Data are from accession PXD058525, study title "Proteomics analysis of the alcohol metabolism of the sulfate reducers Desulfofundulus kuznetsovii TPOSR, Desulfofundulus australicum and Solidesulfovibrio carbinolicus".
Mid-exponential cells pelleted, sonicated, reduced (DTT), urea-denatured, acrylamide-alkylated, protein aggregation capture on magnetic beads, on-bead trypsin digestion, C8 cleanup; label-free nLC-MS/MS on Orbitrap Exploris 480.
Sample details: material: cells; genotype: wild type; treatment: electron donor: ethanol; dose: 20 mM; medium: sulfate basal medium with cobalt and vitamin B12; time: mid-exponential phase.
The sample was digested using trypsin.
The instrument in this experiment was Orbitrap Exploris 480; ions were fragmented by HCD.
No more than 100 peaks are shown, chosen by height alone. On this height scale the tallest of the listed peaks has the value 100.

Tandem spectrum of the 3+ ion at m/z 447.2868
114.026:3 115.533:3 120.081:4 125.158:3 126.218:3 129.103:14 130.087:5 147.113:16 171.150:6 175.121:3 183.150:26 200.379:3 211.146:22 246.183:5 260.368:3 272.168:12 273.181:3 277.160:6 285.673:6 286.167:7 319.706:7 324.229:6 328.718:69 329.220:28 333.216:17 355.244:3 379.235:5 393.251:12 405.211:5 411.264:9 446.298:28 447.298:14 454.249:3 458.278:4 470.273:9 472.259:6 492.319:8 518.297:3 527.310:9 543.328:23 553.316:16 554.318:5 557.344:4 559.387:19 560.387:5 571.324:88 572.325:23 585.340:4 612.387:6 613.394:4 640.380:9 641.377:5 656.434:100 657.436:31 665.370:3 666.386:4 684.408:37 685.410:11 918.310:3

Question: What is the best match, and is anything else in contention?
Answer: VVRDTIPIISVK
Match confidence: 99%

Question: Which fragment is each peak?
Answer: 147.113 (y1) | 246.183 (y2) | 333.216 (y3) | 559.387 (y5) | 656.434 (y6) | 328.718 (y6(2+)) | 355.244 (b3) | 470.273 (b4) | 571.324 (b5) | 286.167 (b5(2+)) | 684.408 (b6) | 129.103 (y1-H2O) | 130.087 (y1-NH3) | 612.387 (y11-NH3(2+)) | 553.316 (b5-H2O) | 277.160 (b5-H2O(2+)) | 666.386 (b6-H2O) | 171.150 (a2) | 543.328 (a5) | 183.150 (int IP-CO) | 211.146 (int IP) | 324.229 (int IPI) | 411.264 (int PIIS) | 329.220 (y6(2+) iso1) | 554.318 (b5-H2O iso1) | 560.387 (y5 iso1) | 572.325 (b5 iso1) | 657.436 (y6 iso1) | 685.410 (b6 iso1)

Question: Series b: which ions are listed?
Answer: b3, b4, b5 and b6.

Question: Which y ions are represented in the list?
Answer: y1, y2, y3, y5 and y6.

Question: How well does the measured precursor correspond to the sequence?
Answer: The expected m/z is 447.2818, making the error +11.2 ppm.